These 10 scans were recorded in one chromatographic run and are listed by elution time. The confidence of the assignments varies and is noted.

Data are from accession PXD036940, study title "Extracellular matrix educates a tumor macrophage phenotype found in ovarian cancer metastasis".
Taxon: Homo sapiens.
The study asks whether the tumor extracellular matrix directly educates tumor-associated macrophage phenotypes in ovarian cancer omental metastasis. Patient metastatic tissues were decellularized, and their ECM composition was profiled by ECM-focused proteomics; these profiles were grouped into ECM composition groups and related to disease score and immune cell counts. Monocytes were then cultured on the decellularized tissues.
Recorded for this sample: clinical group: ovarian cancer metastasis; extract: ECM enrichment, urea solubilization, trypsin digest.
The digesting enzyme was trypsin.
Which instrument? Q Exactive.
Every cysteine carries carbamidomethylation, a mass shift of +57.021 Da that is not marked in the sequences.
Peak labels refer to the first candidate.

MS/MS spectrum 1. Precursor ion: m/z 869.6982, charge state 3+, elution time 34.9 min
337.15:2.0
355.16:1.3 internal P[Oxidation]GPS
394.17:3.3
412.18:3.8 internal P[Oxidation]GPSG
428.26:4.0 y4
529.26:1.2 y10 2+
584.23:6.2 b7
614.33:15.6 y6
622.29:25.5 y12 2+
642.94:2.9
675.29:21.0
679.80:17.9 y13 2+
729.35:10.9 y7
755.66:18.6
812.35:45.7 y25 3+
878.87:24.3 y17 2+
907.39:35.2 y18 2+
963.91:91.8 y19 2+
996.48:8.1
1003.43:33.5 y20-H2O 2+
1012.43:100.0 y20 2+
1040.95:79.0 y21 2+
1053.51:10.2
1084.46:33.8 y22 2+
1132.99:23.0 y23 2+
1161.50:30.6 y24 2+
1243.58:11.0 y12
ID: GDP[Oxidation]GPSGPP[Oxidation]GP[Oxidation]P[Oxidation]GDDGERGDDGEVGPR
Posterior probability: 0.70
Competing matches: another sequence or form, 0.30
Measured neutral mass: 2606.073 Da

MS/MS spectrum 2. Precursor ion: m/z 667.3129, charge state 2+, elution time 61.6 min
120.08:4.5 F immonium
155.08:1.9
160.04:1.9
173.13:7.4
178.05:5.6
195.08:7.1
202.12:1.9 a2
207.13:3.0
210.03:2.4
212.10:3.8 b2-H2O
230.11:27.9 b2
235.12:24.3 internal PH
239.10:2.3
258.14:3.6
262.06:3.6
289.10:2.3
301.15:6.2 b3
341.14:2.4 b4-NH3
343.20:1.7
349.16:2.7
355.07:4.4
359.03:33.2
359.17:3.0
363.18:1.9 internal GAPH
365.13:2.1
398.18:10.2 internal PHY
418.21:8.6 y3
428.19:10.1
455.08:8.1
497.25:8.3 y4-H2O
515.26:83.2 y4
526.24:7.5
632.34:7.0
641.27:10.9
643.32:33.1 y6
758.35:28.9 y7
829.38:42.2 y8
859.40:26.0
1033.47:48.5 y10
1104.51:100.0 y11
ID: TQAGFADGAPHYV
Posterior probability: 0.99
Competing matches: n/a
Share of listed intensity explained: 73%
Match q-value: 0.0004
Organism: Homo sapiens
Measured neutral mass: 1332.611 Da
Cleavage: one end was not made by the enzyme

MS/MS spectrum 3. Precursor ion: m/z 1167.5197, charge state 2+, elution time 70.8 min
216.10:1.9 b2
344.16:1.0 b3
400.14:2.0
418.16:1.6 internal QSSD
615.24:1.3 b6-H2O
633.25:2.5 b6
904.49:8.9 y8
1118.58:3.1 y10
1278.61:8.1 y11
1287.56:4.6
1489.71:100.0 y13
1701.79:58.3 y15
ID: SQQSSDPDPNCVDRPVEGYLA
Posterior probability: 0.90
Competing matches: n/a
Share of listed intensity explained: 97%
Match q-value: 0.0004
Organism: Homo sapiens
Measured neutral mass: 2333.025 Da
Cleavage: one end was not made by the enzyme

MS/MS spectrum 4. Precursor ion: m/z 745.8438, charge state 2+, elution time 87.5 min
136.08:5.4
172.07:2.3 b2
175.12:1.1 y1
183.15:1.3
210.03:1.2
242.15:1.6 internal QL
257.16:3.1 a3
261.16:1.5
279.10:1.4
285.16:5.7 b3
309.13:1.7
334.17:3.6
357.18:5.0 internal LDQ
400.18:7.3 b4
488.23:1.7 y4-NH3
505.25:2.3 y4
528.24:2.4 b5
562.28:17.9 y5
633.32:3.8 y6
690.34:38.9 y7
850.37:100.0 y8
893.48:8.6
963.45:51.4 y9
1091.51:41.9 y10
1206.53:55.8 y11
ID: [Carbamyl]-GALDQLCGAGGLCR
Posterior probability: 0.80
Competing matches: another sequence or form, 0.20
Measured neutral mass: 1489.673 Da

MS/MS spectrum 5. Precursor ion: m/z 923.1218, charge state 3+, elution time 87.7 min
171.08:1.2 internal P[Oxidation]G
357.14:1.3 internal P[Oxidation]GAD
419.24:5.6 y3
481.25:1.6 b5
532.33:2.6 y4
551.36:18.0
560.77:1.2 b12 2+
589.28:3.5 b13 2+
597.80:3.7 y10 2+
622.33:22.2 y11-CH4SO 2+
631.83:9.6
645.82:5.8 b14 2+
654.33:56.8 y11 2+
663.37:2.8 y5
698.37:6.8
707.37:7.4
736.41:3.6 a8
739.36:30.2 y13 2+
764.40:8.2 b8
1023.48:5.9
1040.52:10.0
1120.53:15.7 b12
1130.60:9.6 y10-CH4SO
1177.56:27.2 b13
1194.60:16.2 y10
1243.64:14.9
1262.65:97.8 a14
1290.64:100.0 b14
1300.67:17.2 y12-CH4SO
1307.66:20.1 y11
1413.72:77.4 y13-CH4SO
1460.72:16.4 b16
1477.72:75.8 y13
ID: GPP[Oxidation]GRP[Oxidation]GLP[Oxidation]GADGLP[Oxidation]GP[Oxidation]P[Oxidation]GTM[Oxidation]LMLPFR
Posterior probability: 0.20
Competing matches: GP[Oxidation]PGRP[Oxidation]GLP[Oxidation]GADGLP[Oxidation]GP[Oxidation]P[Oxidation]GTM[Oxidation]LMLPFR, 0.10; another sequence or form, 0.70
The site of the modification is ambiguous.
Measured neutral mass: 2766.344 Da

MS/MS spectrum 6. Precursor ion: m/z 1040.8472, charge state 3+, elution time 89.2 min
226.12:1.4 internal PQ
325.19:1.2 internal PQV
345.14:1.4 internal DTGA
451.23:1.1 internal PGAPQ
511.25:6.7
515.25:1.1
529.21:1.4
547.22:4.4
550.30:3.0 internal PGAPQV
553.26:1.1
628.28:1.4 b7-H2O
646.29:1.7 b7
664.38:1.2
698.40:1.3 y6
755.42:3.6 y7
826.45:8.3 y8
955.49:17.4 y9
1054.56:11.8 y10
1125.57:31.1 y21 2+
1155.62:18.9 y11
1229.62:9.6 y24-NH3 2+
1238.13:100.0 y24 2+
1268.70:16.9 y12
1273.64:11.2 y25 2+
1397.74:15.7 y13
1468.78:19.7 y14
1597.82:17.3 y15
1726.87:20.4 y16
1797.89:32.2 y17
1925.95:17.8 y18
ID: VDTGAMAPGAPQVQAEEAELTVEAGHTATLR
Posterior probability: 0.99
Competing matches: n/a
Share of listed intensity explained: 96%
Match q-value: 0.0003
Organism: Homo sapiens
Measured neutral mass: 3119.520 Da
Cleavage: one end was not made by the enzyme

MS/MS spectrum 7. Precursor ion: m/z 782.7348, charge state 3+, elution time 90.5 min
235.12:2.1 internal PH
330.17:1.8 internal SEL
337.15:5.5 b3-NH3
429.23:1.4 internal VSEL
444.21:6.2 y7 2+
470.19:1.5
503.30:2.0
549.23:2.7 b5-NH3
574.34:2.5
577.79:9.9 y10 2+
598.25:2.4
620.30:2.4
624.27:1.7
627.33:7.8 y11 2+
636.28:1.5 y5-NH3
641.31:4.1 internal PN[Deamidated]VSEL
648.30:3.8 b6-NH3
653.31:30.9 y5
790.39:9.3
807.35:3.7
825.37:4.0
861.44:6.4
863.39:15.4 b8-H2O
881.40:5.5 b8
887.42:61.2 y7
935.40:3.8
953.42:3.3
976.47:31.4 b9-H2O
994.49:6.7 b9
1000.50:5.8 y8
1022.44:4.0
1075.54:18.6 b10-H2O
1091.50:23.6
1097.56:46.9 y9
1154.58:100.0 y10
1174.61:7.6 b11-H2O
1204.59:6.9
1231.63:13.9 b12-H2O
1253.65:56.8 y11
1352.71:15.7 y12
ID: QPQPN[Deamidated]VSELVVGPLPHPSYMR
Posterior probability: 0.55
Competing matches: QPQ[Deamidated]PNVSELVVGPLPHPSYMR, 0.25; Q[Deamidated]PQPNVSELVVGPLPHPSYMR, 0.10
Measured neutral mass: 2345.183 Da

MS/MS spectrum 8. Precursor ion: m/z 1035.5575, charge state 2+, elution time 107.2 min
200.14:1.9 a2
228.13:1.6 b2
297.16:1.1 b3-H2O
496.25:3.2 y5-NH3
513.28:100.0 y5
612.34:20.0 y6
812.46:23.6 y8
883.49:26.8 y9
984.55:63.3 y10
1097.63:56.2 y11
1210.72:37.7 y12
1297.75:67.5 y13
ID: NISETDLSLLTATVVPPSGR
Posterior probability: 0.90
Competing matches: n/a
Share of listed intensity explained: 100%
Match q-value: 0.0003
Organism: Homo sapiens
Measured neutral mass: 2069.100 Da
Cleavage: one end was not made by the enzyme

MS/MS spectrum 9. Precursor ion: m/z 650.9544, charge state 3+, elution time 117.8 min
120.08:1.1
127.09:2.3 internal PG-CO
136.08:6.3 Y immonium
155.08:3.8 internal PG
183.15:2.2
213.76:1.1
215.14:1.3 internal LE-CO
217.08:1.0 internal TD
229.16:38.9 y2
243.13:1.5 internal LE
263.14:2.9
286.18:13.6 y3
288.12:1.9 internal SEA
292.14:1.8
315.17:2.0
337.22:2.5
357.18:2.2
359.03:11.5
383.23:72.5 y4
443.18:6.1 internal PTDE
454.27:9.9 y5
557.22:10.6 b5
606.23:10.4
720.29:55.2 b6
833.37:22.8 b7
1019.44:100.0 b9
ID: NPTDEYLEGMMSEAPGPI
Posterior probability: 0.90
Competing matches: n/a
Share of listed intensity explained: 90%
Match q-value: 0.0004
Organism: Homo sapiens
Measured neutral mass: 1949.841 Da
Cleavage: one end was not made by the enzyme

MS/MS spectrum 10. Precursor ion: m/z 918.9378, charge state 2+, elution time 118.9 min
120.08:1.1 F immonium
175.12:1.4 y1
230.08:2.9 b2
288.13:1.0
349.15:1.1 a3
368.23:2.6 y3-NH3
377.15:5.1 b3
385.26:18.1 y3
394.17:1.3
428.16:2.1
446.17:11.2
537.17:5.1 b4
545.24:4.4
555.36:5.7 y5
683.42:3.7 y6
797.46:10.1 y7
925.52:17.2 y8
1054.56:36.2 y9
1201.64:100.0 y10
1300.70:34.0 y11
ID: [Carbamyl]-DAFCVFEQNQGLPLR
Posterior probability: 0.80
Competing matches: another sequence or form, 0.20
Measured neutral mass: 1835.861 Da